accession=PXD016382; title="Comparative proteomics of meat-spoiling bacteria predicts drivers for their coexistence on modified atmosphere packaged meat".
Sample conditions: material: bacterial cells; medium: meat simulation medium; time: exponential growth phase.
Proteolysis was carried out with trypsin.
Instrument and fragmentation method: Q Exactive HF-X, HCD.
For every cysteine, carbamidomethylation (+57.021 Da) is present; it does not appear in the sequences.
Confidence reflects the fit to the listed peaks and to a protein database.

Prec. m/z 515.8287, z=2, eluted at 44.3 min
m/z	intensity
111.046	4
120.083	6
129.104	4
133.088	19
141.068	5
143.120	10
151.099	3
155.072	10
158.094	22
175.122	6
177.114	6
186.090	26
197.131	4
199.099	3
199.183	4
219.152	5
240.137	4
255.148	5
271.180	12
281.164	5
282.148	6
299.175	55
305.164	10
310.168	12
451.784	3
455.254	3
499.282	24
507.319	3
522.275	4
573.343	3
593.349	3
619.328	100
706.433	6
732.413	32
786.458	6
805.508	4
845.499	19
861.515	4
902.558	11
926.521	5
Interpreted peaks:
| m/z | ion |
|---|---|
| 175.12 | y1 |
| 593.35 | y5 |
| 706.43 | y6 |
| 805.51 | y7 |
| 902.56 | y8 |
| 451.78 | y8^2 |
| 158.09 | y1-NH3 |
| 305.16 | y2-NH3 |
| 507.32 | parent-NH3^2 |
| 120.08 | F immonium |
Match: KPVLTGIFR (90%)
Molecular formula: C49H83N13O11
Theoretical neutral mass: 1029.6335 Da
Matched intensity: 16%
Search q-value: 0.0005
Another precursor seems to contribute: NALLPYSPR (2+, m/z 515.80): b2 186.09, b3 299.18, y4 522.28, y5 619.33, y6 732.41, y7 845.50